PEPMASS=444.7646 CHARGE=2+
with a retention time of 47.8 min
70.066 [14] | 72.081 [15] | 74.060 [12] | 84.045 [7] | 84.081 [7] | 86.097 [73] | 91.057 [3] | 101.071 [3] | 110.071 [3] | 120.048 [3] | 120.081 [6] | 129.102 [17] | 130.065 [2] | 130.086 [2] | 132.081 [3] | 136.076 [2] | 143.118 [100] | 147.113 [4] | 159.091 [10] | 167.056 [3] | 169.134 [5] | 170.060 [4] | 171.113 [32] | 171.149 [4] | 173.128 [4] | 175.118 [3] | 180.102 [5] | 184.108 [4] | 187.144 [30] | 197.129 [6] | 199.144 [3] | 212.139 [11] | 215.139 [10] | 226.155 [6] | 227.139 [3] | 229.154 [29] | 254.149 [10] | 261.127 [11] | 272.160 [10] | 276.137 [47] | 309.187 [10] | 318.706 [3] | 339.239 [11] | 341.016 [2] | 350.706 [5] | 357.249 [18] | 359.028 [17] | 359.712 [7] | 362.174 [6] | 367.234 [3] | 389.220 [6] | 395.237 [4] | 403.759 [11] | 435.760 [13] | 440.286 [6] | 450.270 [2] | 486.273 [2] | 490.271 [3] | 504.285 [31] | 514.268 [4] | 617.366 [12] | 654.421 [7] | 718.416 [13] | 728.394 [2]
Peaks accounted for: 143.118 a2+, 86.097 imm L/I, 276.137 M[Oxidation]K internal, 171.113 b2+, 504.285 y4+, 187.144 LT-CO internal, 229.154 y2+, 357.249 y3+, 70.066 imm P, 718.416 y6+, 435.760 precursor-H2O++, 617.366 y5+, 74.060 imm T, 339.239 y3-H2O+, 261.127 LM[Oxidation] internal, 215.139 LT internal, 309.187 y5++, 272.160 b3+, 254.149 b3-H2O+, 84.081 imm K-NH3, 654.421 y6-CH4SO+, 359.712 y6++, 389.220 LM[Oxidation]K internal, 362.174 TLM[Oxidation] internal, 197.129 LT-H2O internal, 226.155 KP internal, 440.286 y4-CH4SO+, 350.706 y6-H2O++, 514.268 b5-H2O+, 367.234 b4-H2O+, 490.271 TLM[Oxidation]K internal, 486.273 y4-H2O+
Candidates:
1. GLTLM[Oxidation]KPL	confident, 99%
Mods: oxidation on M5 | Calculated monoisotopic mass: 887.5150 Da | Precursor error: -0.4 ppm | Share of listed intensity explained: 77% | Protein match: Glutaminase A (SMACR_02525, A0A8S8ZQD4) | Location: 307-314 | Taxon: Sordaria macrospora | Observed mass: 887.515 Da | Peptide ends: one end was not made by the enzyme | Order taken from the database: G1-L2, P7-L8

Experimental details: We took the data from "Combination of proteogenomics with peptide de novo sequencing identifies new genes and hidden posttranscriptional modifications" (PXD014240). The sample derives from Sordaria macrospora. Conditions of this sample: strain: R19027 (wild type); genotype: wild type; genome: PRJNA391581; material: mycelium; time: 7 days; medium: BMM liquid medium; method: trypsin digestion, pH 8. The digestion used trypsin.